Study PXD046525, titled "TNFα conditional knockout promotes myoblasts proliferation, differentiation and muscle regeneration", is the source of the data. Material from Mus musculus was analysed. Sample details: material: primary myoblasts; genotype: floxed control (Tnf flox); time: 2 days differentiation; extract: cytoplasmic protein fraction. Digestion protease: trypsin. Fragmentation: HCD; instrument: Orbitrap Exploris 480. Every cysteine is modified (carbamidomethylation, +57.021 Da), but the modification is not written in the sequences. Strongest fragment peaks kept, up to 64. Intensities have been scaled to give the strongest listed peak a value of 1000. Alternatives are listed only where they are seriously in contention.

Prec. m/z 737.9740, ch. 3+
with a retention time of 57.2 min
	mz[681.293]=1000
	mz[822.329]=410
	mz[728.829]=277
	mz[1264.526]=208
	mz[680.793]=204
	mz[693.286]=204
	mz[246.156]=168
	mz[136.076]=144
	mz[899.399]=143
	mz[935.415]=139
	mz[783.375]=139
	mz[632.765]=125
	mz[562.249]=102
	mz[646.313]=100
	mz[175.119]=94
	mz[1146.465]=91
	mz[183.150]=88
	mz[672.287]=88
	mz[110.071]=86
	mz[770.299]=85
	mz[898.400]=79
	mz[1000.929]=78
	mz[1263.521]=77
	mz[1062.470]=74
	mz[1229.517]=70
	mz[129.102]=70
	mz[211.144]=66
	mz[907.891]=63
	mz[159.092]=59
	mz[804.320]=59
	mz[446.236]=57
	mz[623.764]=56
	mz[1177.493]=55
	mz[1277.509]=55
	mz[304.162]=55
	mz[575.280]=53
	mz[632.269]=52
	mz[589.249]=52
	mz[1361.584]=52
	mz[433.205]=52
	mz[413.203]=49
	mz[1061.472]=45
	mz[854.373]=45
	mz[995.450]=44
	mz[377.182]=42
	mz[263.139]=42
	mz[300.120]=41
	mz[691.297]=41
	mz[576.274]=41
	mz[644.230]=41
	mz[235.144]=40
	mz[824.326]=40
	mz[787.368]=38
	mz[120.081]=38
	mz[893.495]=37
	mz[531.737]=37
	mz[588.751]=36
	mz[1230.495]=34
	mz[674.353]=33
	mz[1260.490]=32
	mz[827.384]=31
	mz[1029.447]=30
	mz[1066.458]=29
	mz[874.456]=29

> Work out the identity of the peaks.
136.08	imm(Y)
175.12	y1
235.14	a2
263.14	b2
304.16	y2
377.18	b3
433.21	y3
562.25	y4
693.29	y5
787.37	b7
804.32	y6-H2O
822.33	y6
898.40	b8-H2O
935.42	y7
1066.46	y8
1146.47	b10
1260.49	b11-NH3
1277.51	b11

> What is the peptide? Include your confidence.
1) VYNPQNAEDDMIEMEEER, 90%

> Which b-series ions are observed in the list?
b2, b3, b7, b10 and b11.

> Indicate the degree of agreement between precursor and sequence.
Compared with the calculated m/z (737.9771), the error amounts to -4.3 ppm.

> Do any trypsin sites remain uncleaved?
No site was missed.